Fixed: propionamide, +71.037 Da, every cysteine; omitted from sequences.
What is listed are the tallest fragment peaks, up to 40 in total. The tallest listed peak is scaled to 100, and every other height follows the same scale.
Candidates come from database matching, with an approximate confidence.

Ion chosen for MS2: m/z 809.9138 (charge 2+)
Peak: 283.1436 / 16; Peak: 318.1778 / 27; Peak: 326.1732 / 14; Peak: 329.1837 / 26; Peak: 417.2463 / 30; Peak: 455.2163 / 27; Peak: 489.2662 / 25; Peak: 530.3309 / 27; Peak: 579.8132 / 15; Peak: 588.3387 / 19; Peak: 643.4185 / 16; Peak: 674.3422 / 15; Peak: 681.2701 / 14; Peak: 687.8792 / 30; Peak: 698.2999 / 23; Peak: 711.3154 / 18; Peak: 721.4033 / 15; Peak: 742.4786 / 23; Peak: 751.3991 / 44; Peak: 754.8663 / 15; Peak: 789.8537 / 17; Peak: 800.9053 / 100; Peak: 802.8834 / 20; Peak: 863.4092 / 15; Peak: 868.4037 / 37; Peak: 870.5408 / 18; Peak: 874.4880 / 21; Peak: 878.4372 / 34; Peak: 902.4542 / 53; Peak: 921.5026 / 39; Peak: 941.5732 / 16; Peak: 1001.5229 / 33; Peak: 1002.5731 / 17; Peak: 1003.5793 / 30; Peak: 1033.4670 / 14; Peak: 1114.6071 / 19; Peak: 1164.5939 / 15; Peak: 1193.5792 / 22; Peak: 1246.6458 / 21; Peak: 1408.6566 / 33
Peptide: PLDENEGIYVQDVK
Confidence: strong, 90%
Not ruled out: none in contention
Formula: C71H111N17O26; Theoretical neutral mass: 1617.7886 Da; Matched intensity: 38%; Protein match: Major vault protein (MVP, Q14764); Residues: 381-394; Species: Homo sapiens; Observed mass: 1617.813 Da; Termini: one end was not made by the enzyme; Order not shown by the fragments: P1-L2, N5-E6, G7-I8, Q11-K14
Fragment annotation: 800.9053 (prec-H2O++) | 751.3991 (y6+) | 921.5026 (y8+) | 868.4037 (b8+) | 1408.6566 (y12+) | 455.2163 (b4+) | 489.2662 (y4+) | 698.2999 (b6+) | 588.3387 (y5+) | 1164.5939 (y10+) | 681.2701 (b6-NH3+) | 326.1732 (b3+)

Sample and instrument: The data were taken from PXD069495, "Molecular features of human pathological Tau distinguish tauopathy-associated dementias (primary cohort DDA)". Species: Homo sapiens. The sample: material: cerebral cortex; clinical group: chronic traumatic encephalopathy; extract: sarkosyl-insoluble fraction. Digestion enzyme: trypsin. The measurements were made on timsTOF Pro.